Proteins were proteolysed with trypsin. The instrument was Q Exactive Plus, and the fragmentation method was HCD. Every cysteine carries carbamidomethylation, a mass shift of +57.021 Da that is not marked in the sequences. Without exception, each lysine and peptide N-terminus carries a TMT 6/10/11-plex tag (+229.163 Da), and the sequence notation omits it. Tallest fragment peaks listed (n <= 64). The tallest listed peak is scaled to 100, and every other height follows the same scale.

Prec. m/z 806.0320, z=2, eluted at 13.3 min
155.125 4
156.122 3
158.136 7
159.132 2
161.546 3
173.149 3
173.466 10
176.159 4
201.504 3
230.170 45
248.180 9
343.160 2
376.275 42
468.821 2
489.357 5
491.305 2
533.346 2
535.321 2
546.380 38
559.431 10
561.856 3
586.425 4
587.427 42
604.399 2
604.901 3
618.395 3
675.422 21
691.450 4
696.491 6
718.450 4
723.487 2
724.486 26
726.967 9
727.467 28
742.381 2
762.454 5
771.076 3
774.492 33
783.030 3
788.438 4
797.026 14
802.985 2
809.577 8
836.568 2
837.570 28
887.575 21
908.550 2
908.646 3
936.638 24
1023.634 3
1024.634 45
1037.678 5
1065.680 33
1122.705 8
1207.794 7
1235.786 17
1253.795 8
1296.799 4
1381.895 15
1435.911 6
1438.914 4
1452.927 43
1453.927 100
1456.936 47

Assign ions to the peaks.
{"376.275": "y1+", "489.357": "y2+", "546.380": "y3+", "675.422": "y4+", "774.492": "y5+", "887.575": "y6+", "1024.634": "y7+", "587.427": "b1+", "724.486": "b2+", "837.570": "b3+", "936.638": "b4+", "468.821": "b4++", "1065.680": "b5+", "533.346": "b5++", "1122.705": "b6+", "561.856": "b6++", "1235.786": "b7+", "618.395": "b7++", "559.431": "a1+", "696.491": "a2+", "809.577": "a3+", "908.646": "a4+", "1207.794": "a7+", "797.026": "precursor-H2O++", "230.170": "whole tag"}

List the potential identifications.
KHIVEGLK
How sure: firm, 99%

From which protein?
NADP-dependent oxidoreductase domain-containing protein (CTHT_0073980, G0SI00, Chaetomium thermophilum), residues 115 to 122.

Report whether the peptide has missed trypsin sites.
Missed cleavages: 1; C-terminal to K1.